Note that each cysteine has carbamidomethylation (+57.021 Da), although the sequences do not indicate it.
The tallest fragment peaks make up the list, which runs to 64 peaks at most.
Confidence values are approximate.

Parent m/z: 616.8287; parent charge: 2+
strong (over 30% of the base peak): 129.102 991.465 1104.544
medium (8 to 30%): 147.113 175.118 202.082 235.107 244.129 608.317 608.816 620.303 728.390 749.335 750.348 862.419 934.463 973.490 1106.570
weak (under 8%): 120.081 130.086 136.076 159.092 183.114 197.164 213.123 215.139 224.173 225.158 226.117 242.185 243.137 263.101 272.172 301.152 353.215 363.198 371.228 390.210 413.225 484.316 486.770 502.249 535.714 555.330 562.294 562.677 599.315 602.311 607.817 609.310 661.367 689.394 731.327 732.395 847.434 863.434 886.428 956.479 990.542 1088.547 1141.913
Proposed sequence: KLELETEQSR
Probability correct: 99%
PTMs: none
Error: +1.6 ppm
Explained intensity: 38%
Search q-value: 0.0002
Taxon: Caenorhabditis elegans
Precursor neutral mass: 1231.643 Da
Order not fixed by the main ion series: T6-E7, Q8-S9
Fragment ions: 175.12: y1, 224.17: b2-H2O, 225.16: b2-NH3, 242.19: b2, 353.22: b3-H2O, 371.23: b3, 390.21: y3, 413.23: b7-H2O++, 484.32: b4, 607.82: precursor-H2O++, 608.32: precursor-NH3++, 608.82: precursor-NH3++ 13C, 620.30: y5, 731.33: y6-H2O, 749.34: y6, 862.42: y7, 991.47: y8, 1104.54: y9

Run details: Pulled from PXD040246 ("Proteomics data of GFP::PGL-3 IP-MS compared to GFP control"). Derived from Caenorhabditis elegans. Conditions of this sample: material: embryos; treatment: heat stress (26 °C); extract: GFP-Trap immunoprecipitation. Protease: trypsin. Fragment spectra were generated by HCD and measured on Orbitrap Exploris 480.